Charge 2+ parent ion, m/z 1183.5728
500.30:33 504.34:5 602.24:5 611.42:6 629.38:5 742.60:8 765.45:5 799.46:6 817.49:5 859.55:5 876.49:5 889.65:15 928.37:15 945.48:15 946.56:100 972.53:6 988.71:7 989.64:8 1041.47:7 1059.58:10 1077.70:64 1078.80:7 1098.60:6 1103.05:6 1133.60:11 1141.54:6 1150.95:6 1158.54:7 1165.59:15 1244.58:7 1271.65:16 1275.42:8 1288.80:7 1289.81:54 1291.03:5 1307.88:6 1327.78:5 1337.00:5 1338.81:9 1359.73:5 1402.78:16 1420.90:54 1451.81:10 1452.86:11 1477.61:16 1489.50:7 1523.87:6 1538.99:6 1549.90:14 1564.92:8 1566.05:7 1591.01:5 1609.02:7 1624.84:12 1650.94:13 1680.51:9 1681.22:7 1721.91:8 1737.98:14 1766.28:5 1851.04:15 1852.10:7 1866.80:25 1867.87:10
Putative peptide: GISEEEATEMIVMGFIEPFTK[+8.0142]
Chance of being right: 0.99
Error: -0.1 ppm
Cleavages seen: 12 of 20
Measured neutral mass: 2365.131 Da
Order not fixed by the main ion series: G1-I2, S3-E5, I11-V12, M13-G14, P18-K21
Ions assigned: y4 (500.30); y5 (629.38); y6 (742.60); y7 (889.65); y9 (1077.70); y11 (1289.81); y12 (1420.90); y13 (1549.90); y14 (1650.94); y15 (1721.91); y16 (1851.04); y19^2+ (1098.60); b8 (817.49); b15 (1624.84); b16 (1737.98); y5-H2O (611.42); b8-H2O (799.46); b9-H2O (928.37); b10-H2O (1059.58); b12-H2O (1271.65); b13-H2O (1402.78); b9 or y8 (946.56); y9 isotope (1078.80); y16 isotope (1852.10)

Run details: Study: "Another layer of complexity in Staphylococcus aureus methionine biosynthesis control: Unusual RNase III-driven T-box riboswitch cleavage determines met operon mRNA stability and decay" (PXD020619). The sample was prepared from Staphylococcus aureus subsp. aureus str. Newman. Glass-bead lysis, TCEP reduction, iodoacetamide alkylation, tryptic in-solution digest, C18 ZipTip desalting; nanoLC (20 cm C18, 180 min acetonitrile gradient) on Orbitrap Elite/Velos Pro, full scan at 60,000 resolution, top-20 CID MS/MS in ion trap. Sample conditions: strain: Newman; material: cells; medium: chemically defined medium without methionine; treatment: methionine addition after methionine deprivation; dose: 10 mM methionine. Digestion protease: trypsin. Expect fragment mass errors of up to 0.5 m/z.